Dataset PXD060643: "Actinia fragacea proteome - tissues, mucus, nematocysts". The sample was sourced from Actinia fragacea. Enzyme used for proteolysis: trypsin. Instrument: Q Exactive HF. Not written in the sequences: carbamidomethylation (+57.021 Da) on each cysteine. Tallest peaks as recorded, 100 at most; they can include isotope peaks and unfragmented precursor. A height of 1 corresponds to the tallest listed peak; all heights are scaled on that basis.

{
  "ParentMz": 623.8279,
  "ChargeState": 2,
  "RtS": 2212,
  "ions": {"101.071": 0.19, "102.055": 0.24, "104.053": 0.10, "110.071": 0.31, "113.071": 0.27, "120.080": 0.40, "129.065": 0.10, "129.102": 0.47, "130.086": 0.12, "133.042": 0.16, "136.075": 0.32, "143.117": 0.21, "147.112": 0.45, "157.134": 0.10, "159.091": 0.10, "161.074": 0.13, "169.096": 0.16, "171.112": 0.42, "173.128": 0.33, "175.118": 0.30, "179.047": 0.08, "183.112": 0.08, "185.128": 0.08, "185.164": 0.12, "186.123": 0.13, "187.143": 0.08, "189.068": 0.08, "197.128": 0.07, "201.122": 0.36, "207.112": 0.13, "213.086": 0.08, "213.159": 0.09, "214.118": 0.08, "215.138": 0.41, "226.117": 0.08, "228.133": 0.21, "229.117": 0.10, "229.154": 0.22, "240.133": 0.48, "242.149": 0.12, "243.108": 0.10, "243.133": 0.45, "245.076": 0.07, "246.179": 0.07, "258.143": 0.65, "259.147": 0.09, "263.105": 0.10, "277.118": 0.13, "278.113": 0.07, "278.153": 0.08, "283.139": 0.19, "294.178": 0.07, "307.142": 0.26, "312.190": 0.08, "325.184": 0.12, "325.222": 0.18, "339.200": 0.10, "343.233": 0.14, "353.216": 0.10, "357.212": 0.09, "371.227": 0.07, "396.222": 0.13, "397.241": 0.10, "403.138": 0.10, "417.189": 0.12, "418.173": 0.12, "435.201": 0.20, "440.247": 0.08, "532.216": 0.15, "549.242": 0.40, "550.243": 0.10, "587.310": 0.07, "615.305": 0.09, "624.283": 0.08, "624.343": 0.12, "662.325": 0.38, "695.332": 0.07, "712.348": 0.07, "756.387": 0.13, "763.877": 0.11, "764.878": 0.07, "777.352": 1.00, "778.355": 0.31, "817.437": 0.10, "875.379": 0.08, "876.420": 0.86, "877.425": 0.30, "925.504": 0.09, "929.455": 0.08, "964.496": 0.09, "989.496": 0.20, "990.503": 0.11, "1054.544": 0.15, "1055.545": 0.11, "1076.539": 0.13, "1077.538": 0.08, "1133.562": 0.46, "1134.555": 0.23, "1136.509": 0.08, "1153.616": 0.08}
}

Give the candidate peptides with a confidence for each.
{"IGSLVDINQCK": "99%"}

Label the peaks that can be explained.
777.352	y6+
876.420	y7+
258.143	b3+
240.133	b3-H2O+
129.102	y1-H2O+
1133.562	y10+
147.112	y1+
171.112	b2+
549.242	y4+
662.325	y5+
778.355	y6+ M+1
877.425	y7+ M+1
307.142	y2+
1134.555	y10+ M+1
143.117	a2+
989.496	y8+
435.201	y3+
101.071	imm(Q)
133.042	imm(C(cam))
532.216	y4-NH3+
343.233	a4+
1076.539	y9+
418.173	y3-NH3+
417.189	y3-H2O+
130.086	y1-NH3+
990.503	y8+ M+1
353.216	b4-H2O+
550.243	y4+ M+1
403.138	int NQC
615.305	prec-NH3++
357.212	int GSLV
259.147	b3+ M+1
1077.538	y9+ M+1
371.227	b4+

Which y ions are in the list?
y1, y2, y3, y4, y5, y6, y7, y8, y9 and y10.